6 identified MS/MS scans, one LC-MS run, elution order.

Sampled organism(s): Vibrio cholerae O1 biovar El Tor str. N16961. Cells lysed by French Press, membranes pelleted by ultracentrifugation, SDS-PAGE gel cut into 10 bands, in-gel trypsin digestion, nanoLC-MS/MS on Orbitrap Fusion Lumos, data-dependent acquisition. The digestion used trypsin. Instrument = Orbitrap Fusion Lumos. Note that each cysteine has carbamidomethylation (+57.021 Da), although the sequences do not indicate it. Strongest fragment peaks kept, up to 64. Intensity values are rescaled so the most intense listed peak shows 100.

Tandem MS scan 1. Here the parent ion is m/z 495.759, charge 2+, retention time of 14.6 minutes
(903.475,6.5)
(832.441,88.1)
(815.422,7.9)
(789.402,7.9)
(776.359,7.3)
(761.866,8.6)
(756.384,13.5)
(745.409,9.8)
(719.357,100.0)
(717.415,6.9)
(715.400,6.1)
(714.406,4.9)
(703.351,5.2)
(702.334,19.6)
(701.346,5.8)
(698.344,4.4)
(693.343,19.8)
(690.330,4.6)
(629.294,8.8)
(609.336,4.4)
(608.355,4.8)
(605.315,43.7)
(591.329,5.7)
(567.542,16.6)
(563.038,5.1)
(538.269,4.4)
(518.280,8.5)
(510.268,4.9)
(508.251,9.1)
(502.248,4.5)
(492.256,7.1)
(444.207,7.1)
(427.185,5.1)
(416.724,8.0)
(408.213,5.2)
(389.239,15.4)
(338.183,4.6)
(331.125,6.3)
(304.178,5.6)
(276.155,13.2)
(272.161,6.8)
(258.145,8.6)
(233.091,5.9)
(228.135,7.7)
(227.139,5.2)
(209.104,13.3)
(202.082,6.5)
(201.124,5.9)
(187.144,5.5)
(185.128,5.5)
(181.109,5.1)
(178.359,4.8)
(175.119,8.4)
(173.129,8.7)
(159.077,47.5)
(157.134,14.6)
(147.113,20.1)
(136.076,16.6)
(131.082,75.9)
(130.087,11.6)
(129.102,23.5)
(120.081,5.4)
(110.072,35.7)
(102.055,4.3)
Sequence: SALNSELEK (firm, 99%)
Chemical formula: C41H71N11O17
Cleavages seen: 8 of 8
Precursor neutral mass: 989.503 Da
Ions assigned: 147.113 y(1)+; 276.155 y(2)+; 389.239 y(3)+; 518.280 y(4)+; 605.315 y(5)+; 719.357 y(6)+; 832.441 y(7)+; 416.724 y(7)++; 903.475 y(8)+; 159.077 b(2)+; 272.161 b(3)+; 129.102 y(1)-H2O+; 130.087 y(1)-NH3+; 258.145 y(2)-H2O+; 701.346 y(6)-H2O+; 702.334 y(6)-NH3+; 815.422 y(7)-NH3+; 408.213 y(7)-NH3++; 131.082 a(2)+; 157.134 AL-CO internal; 185.128 AL internal; 202.082 NS internal; 228.135 LN internal; 331.125 NSE internal; 444.207 LNSE internal; 102.055 Imm-E

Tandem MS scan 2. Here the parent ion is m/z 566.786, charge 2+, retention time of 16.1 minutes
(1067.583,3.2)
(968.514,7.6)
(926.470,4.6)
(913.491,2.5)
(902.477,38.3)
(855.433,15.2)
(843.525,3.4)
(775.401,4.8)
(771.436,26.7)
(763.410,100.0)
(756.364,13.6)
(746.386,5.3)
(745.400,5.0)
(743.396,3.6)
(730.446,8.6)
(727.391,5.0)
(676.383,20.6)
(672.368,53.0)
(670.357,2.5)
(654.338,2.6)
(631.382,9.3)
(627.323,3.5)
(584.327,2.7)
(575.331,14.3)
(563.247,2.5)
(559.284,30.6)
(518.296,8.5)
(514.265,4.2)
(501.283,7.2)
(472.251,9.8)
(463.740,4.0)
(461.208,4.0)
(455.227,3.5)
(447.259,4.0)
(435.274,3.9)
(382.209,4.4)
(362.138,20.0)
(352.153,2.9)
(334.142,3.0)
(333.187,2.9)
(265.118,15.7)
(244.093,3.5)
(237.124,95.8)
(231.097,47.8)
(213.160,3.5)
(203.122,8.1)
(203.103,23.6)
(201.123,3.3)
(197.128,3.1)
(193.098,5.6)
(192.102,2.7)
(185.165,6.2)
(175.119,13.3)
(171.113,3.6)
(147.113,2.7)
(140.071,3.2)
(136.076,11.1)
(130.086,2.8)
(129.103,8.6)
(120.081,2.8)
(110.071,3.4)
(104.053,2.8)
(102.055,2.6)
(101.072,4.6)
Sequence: TEMVISPAER (firm, 99%)
Chemical formula: C47H81N13O17S
Cleavages seen: 6 of 9
Precursor neutral mass: 1131.557 Da
Ions assigned: 175.119 y(1)+; 472.251 y(4)+; 559.284 y(5)+; 672.368 y(6)+; 771.436 y(7)+; 902.477 y(8)+; 231.097 b(2)+; 362.138 b(3)+; 461.208 b(4)+; 455.227 y(4)-NH3+; 203.103 a(2)+; 334.142 a(3)+; 102.055 Imm-E; 104.053 Imm-M

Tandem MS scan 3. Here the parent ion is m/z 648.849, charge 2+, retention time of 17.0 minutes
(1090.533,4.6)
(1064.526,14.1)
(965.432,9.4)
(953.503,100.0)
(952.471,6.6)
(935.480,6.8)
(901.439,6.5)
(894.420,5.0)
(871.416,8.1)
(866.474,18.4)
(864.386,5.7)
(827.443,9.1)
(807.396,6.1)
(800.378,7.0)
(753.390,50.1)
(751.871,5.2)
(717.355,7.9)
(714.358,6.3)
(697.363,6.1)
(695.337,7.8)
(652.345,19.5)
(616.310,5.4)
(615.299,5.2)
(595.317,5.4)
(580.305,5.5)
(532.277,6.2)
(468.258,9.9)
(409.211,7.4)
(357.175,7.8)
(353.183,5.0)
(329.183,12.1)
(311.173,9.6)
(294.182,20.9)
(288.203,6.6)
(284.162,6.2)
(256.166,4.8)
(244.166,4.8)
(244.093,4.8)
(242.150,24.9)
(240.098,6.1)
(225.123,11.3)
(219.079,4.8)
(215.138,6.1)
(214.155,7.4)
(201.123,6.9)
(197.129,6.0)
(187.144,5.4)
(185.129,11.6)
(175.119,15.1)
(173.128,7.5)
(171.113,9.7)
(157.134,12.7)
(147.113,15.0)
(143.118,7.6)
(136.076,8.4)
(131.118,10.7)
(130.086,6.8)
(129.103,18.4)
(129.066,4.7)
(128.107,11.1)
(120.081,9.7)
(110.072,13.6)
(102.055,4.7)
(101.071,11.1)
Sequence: LGADLIVM[+15.9949]PSHK (firm, 99%)
Chemical formula: C57H97N15O17S
Cleavages seen: 8 of 11
Precursor neutral mass: 1295.683 Da
Ions assigned: 147.113 y(1)+; 468.258 y(4)+; 615.299 y(5)+; 714.358 y(6)+; 827.443 y(7)+; 171.113 b(2)+; 242.150 b(3)+; 357.175 b(4)+; 129.103 y(1)-H2O+; 130.086 y(1)-NH3+; 143.118 a(2)+; 214.155 a(3)+; 329.183 a(4)+; 110.072 Imm-H

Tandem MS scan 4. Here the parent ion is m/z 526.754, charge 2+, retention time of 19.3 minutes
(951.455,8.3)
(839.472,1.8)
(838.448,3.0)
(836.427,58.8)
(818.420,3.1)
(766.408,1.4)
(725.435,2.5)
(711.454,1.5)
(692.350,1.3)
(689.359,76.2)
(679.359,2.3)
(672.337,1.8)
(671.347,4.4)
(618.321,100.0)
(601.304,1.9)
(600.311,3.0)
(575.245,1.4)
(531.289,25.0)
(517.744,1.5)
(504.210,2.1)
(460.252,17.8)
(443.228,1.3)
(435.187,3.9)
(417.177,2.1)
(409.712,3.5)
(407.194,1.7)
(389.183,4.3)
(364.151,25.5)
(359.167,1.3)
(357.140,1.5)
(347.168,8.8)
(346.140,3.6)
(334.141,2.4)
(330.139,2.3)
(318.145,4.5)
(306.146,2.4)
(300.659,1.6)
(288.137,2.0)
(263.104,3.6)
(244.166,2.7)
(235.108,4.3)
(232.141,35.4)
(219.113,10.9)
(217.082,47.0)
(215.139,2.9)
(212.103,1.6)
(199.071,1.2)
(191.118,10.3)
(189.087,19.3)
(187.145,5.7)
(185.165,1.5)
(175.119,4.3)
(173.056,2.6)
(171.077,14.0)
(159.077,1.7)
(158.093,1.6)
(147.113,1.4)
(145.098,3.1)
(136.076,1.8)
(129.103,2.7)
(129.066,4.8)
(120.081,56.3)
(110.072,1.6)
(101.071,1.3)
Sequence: TDFASALDGR (firm, 99%)
Chemical formula: C44H69N13O17
Cleavages seen: 9 of 9
Precursor neutral mass: 1051.493 Da
Ions assigned: 175.119 y(1)+; 232.141 y(2)+; 347.168 y(3)+; 460.252 y(4)+; 531.289 y(5)+; 618.321 y(6)+; 689.359 y(7)+; 836.427 y(8)+; 951.455 y(9)+; 217.082 b(2)+; 364.151 b(3)+; 435.187 b(4)+; 158.093 y(1)-NH3+; 330.139 y(3)-NH3+; 443.228 y(4)-NH3+; 600.311 y(6)-H2O+; 300.659 y(6)-H2O++; 671.347 y(7)-H2O+; 672.337 y(7)-NH3+; 818.420 y(8)-H2O+; 409.712 y(8)-H2O++; 199.071 b(2)-H2O+; 346.140 b(3)-H2O+; 417.177 b(4)-H2O+; 504.210 b(5)-H2O+; 575.245 b(6)-H2O+; 189.087 a(2)+; 407.194 a(4)+; 517.744 prec-H2O++; 159.077 AS internal; 173.056 DG internal; 191.118 FA-CO internal; 219.113 FA internal; 235.108 DF-CO internal; 263.104 DF internal; 288.137 FAS-H2O internal; 306.146 FAS internal; 334.141 DFA internal; 120.081 Imm-F

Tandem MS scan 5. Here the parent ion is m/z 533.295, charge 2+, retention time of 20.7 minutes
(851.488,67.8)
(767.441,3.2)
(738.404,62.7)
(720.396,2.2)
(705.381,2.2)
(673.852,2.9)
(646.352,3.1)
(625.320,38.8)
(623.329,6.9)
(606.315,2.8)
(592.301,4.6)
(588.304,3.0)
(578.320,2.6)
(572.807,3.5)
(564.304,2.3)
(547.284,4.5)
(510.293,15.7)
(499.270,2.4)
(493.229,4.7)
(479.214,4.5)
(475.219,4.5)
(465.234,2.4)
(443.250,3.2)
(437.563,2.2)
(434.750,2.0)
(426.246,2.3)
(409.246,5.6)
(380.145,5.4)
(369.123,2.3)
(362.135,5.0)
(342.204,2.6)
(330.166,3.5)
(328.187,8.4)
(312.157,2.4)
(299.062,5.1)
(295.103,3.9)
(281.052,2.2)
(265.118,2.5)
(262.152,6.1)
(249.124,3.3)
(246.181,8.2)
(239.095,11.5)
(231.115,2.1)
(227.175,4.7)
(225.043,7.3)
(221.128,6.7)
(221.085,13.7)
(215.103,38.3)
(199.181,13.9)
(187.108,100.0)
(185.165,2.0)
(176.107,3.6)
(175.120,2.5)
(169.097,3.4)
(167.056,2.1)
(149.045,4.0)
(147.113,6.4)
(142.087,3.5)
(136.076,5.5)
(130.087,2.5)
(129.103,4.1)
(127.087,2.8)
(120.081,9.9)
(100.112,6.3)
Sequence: DVIIDTYVK (firm, 99%)
Chemical formula: C49H80N10O16
Cleavages seen: 7 of 8
Precursor neutral mass: 1064.575 Da
Ions assigned: 147.113 y(1)+; 246.181 y(2)+; 409.246 y(3)+; 510.293 y(4)+; 625.320 y(5)+; 738.404 y(6)+; 851.488 y(7)+; 426.246 y(7)++; 215.103 b(2)+; 328.187 b(3)+; 129.103 y(1)-H2O+; 130.087 y(1)-NH3+; 720.396 y(6)-H2O+; 187.108 a(2)+; 199.181 II-CO internal; 227.175 II internal; 265.118 TY internal; 312.157 IDT-H2O internal; 330.166 IDT internal; 342.204 IID internal; 362.135 DTY-H2O internal; 380.145 DTY internal; 443.250 IIDT internal; 479.214 DTYV internal; 493.229 IDTY internal; 136.076 Imm-Y

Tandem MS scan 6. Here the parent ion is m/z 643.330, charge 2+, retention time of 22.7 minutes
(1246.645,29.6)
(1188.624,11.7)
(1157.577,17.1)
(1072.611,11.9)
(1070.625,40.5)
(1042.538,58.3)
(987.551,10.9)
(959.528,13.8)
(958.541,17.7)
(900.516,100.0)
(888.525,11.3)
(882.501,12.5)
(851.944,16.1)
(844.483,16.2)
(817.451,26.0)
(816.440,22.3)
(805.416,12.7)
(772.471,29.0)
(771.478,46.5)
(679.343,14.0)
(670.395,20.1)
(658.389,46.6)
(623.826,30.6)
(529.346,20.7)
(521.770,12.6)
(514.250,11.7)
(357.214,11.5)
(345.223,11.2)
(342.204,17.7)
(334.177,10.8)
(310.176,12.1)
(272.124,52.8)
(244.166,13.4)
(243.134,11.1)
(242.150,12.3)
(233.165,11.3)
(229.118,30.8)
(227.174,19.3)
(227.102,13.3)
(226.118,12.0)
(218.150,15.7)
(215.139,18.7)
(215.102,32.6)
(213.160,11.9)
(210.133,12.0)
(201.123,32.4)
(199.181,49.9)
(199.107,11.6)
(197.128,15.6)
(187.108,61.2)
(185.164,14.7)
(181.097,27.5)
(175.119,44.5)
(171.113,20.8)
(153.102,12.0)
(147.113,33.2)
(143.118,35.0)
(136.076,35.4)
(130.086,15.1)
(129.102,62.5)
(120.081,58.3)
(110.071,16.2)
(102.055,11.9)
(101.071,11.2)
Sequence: KDPEFFSFLR (good, 90%)
Chemical formula: C62H88N14O16
Cleavages seen: 4 of 9
Precursor neutral mass: 1284.645 Da
Ions assigned: 175.119 y(1)+; 816.440 y(6)+; 1042.538 y(8)+; 521.770 y(8)++; 1157.577 y(9)+; 226.118 b(2)-H2O+; 227.102 b(2)-NH3+; 102.055 Imm-E; 120.081 Imm-F
Looks chimeric with: DVGIEIEAIAVR [z=2] - 215.102 b(2)+; 272.124 b(3)+; 345.223 y(3)+; 514.250 b(5)+; 529.346 y(5)+; 658.389 y(6)+; 771.478 y(7)+; 900.516 y(8)+; 1070.625 y(10)+